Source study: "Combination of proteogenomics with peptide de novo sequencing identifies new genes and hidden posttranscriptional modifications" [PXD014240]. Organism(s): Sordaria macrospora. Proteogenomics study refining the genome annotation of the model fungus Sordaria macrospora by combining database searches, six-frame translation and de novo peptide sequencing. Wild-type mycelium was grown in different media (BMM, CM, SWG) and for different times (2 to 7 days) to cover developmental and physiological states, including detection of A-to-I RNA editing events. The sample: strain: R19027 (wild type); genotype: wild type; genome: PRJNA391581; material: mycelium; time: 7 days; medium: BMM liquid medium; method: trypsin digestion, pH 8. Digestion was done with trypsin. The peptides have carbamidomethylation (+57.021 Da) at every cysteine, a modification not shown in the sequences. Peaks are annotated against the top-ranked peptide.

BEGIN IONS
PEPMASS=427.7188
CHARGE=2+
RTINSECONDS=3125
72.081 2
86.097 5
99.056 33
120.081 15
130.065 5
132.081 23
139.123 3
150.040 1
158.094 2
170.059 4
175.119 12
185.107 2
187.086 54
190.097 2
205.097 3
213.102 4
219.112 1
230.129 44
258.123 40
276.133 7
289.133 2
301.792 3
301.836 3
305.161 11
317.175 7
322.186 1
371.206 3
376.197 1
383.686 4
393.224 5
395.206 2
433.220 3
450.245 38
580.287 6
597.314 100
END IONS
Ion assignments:
m/z 175.119: y1 +R
m/z 322.186: y2 +F
m/z 393.224: y3 +A
m/z 450.245: y4 +G
m/z 597.314: y5 +F
m/z 258.123: b2 +AW
m/z 158.094: y1-NH3
m/z 305.161: y2-NH3
m/z 376.197: y3-NH3
m/z 433.220: y4-NH3
m/z 580.287: y5-NH3
m/z 383.686: y6-NH3^2
m/z 230.129: a2
m/z 205.097: internal FG
m/z 219.112: internal AF
m/z 276.133: internal FGA
m/z 120.081: Imm-F
Assignment: AWFGAFR [very strong, 99%]
Mods: none | Elemental formula: C43H55N11O8 | Monoisotopic mass: 853.4235 Da | Error: -0.5 ppm | Matched intensity: 65% | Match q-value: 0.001 | Source protein: Asl1-like glycosyl hydrolase catalytic domain-containing protein (SMACR_07147, A0A8S8ZE20) | Neutral mass: 853.423 Da | Cleavage: one end was not made by the enzyme | Residues whose order the peaks leave open: A1-W2